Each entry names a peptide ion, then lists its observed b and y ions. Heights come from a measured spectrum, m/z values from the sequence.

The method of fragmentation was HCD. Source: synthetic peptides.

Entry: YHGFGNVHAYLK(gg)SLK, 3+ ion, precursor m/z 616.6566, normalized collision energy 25
147.113 [4] "y(1)" | 260.197 [1] "y(2)" | 301.130 [40] "b(2)" | 347.229 [3] "y(3)" | 358.151 [3] "b(3)" | 456.709 [12] "b(8)^2+" | 492.228 [8] "b(9)^2+" | 537.309 [7] "y(8)^2+" | 573.759 [2] "b(10)^2+" | 586.843 [1] "y(9)^2+" |
589.367 [3] "y(4)" | 630.301 [2] "b(11)^2+" | 672.375 [4] "y(11)^2+" | 676.284 [2] "b(6)" | 702.451 [4] "y(5)" | 745.909 [6] "y(12)^2+" | 751.370 [2] "b(12)^2+" | 774.420 [100] "y(13)^2+" | 842.950 [4] "y(14)^2+" | 851.428 [3] "b(14)^2+" |
865.514 [9] "y(6)" | 936.551 [13] "y(7)" | 1073.610 [3] "y(8)"

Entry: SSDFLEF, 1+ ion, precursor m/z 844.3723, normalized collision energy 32
166.086 [4] "y(1)" | 175.071 [7] "b(2)" | 290.098 [100] "b(3)" | 295.129 [5] "y(2)" | 437.167 [38] "b(4)" | 550.251 [18] "b(5)"

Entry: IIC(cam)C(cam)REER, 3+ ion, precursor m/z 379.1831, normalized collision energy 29
175.119 [21] "y(1)" | 227.175 [2] "b(2)" | 295.156 [1] "y(4)^2+" | 304.162 [6] "y(2)" | 375.172 [7] "y(5)^2+" | 433.204 [3] "y(3)" | 455.187 [87] "y(6)^2+" | 511.729 [100] "y(7)^2+"

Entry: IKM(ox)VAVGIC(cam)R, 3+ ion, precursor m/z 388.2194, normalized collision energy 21
175.119 [4] "y(1)" | 224.620 [3] "y(3)^2+" | 253.131 [8] "y(4)^2+" | 280.167 [11] "b(5)^2+" | 302.665 [8] "y(5)^2+" | 329.701 [3] "b(6)^2+" | 335.150 [22] "y(2)" | 387.718 [12] "y(7)^2+" | 448.234 [12] "y(3)" | 488.290 [6] "b(4)" |
505.255 [100] "y(4)" | 525.283 [12] "y(9)^2+" | 559.327 [34] "b(5)" | 604.324 [30] "y(5)" | 658.396 [5] "b(6)" | 675.361 [3] "y(6)" | 715.417 [4] "b(7)"

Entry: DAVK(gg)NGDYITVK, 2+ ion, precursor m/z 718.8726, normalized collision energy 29
147.113 [20] "y(1)" | 187.071 [35] "b(2)" | 246.181 [13] "y(2)" | 286.140 [14] "b(3)" | 347.229 [37] "y(3)" | 460.313 [9] "y(4)" | 528.278 [14] "b(4)" | 576.306 [57] "y(9)^2+" | 623.376 [18] "y(5)" | 625.841 [44] "y(10)^2+" |
642.321 [4] "b(5)" | 661.359 [6] "y(11)^2+" | 699.342 [1] "b(6)" | 738.403 [5] "y(6)" | 795.425 [45] "y(7)" | 814.369 [2] "b(7)" | 909.468 [100] "y(8)" | 977.432 [3] "b(8)" | 1090.516 [4] "b(9)" | 1151.605 [45] "y(9)" |
1191.564 [2] "b(10)" | 1250.674 [3] "y(10)" | 1290.632 [1] "b(11)"

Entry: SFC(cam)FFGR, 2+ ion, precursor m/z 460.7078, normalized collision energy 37
175.119 [34] "y(1)" | 232.140 [20] "y(2)" | 235.108 [11] "b(2)" | 379.209 [49] "y(3)" | 395.138 [3] "b(3)" | 526.277 [66] "y(4)" | 686.308 [100] "y(5)" | 833.376 [2] "y(6)"

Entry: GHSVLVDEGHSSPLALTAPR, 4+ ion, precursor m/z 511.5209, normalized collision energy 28
175.119 [6] "y(1)" | 195.088 [17] "b(2)" | 222.632 [3] "y(4)^2+" | 272.172 [16] "y(2)" | 279.174 [7] "y(5)^2+" | 282.120 [7] "b(3)" | 343.209 [25] "y(3)" | 381.188 [5] "b(4)" | 434.874 [1] "b(13)^3+" | 444.257 [100] "y(4)" |
494.272 [14] "b(5)" | 516.249 [2] "b(10)^2+" | 557.341 [32] "y(5)" | 559.765 [5] "b(11)^2+" | 575.322 [1] "y(11)^2+" | 593.341 [5] "b(6)" | 603.281 [46] "b(12)^2+" | 628.378 [22] "y(6)" | 651.807 [11] "b(13)^2+" | 708.349 [41] "b(14)^2+" |
743.868 [38] "b(15)^2+" | 837.410 [2] "b(8)" | 1205.555 [3] "b(12)"

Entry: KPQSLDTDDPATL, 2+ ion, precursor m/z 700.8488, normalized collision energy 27
132.102 [10] "y(1)" | 226.155 [4] "b(2)" | 233.150 [95] "y(2)" | 304.187 [2] "y(3)" | 354.214 [4] "b(3)" | 401.239 [34] "y(4)" | 441.246 [3] "b(4)" | 500.733 [11] "b(9)^2+" | 516.266 [3] "y(5)" | 549.259 [38] "b(10)^2+" |
554.330 [7] "b(5)" | 584.778 [20] "b(11)^2+" | 635.302 [30] "b(12)^2+" | 669.357 [10] "b(6)" | 770.404 [4] "b(7)" | 885.431 [11] "b(8)" | 1000.458 [100] "b(9)" | 1097.511 [2] "b(10)" | 1168.548 [74] "b(11)" | 1269.596 [4] "b(12)"

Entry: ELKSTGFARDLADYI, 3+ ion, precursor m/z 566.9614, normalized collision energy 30
132.102 [57] "y(1)" | 243.134 [5] "b(2)" | 295.165 [17] "y(2)" | 371.229 [3] "b(3)" | 458.261 [3] "b(4)" | 553.285 [5] "b(10)^2+" | 609.828 [6] "b(11)^2+" | 645.346 [5] "b(12)^2+" | 702.859 [100] "b(13)^2+" | 728.875 [9] "y(13)^2+" |
784.391 [17] "b(14)^2+" | 785.417 [16] "y(14)^2+" | 1404.712 [6] "b(13)"

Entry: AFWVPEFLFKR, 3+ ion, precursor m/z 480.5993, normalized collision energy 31
175.119 [5] "y(1)" | 219.113 [8] "b(2)" | 303.214 [1] "y(2)" | 355.721 [3] "y(5)^2+" | 405.192 [4] "b(3)" | 420.242 [2] "y(6)^2+" | 450.282 [6] "y(3)" | 468.769 [100] "y(7)^2+" | 518.303 [15] "y(8)^2+" | 563.366 [5] "y(4)" |
611.343 [3] "y(9)^2+" | 710.435 [16] "y(5)" | 839.477 [8] "y(6)" | 936.530 [42] "y(7)" | 1035.599 [1] "y(8)"

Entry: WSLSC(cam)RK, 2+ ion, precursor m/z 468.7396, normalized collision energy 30
147.113 [14] "y(1)" | 274.119 [21] "b(2)" | 275.642 [2] "y(4)^2+" | 332.184 [13] "y(5)^2+" | 375.700 [23] "y(6)^2+" | 463.245 [8] "y(3)" | 550.277 [52] "y(4)" | 663.361 [70] "y(5)" | 750.393 [100] "y(6)"